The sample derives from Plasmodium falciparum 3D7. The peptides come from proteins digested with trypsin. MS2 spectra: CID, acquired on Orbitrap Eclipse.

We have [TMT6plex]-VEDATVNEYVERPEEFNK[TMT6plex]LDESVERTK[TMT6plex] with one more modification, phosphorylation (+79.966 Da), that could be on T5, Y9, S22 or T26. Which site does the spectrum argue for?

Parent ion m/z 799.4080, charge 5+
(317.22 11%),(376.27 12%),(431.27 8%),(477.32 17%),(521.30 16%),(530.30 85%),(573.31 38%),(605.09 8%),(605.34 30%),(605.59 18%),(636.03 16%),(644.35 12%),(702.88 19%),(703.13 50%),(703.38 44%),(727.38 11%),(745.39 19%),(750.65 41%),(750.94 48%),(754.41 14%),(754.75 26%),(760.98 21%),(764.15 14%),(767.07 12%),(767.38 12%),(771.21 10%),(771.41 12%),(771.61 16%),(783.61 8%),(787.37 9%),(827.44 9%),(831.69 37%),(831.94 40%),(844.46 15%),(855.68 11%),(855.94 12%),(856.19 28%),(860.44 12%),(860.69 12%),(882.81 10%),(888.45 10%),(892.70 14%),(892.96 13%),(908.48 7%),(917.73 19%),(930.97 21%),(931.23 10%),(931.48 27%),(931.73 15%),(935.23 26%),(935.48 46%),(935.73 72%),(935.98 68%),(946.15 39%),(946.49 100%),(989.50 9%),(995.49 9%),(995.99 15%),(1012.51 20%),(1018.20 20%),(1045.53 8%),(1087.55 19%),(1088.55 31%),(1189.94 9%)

Localized to S22: [TMT6plex]-VEDATVNEYVERPEEFNK[TMT6plex]LDES[Phospho]VERTK[TMT6plex]. The site that agrees with y(3) 2+ at 317.22, y(5) 2+ at 431.27 and y(2) at 477.32 is S22 and not T26. There is a fit between b(20) 3+ at 946.15 and b(15) 2+ at 995.49 and S22, and none between b(20) 3+ at 946.15 and b(15) 2+ at 995.49 and Y9. Judged by b(5) at 745.39, b(20) 3+ at 946.15 and y(20) 3+ at 1012.51, the fit is to S22 and not to T5.

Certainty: confident, 98%
Assigned peaks:
mz,ion
946.49,b(20) 3+ M+1
530.30,y(7)-H3PO4 2+
946.15,b(20) 3+
573.31,b(3)
1012.51,y(20) 3+
745.39,b(5)
1087.55,b(8)
477.32,y(2)
995.99,b(15) 2+ M+1
844.46,b(6)
376.27,y(1)
644.35,b(4)
317.22,y(3) 2+
727.38,b(5)-H2O
995.49,b(15) 2+
431.27,y(5) 2+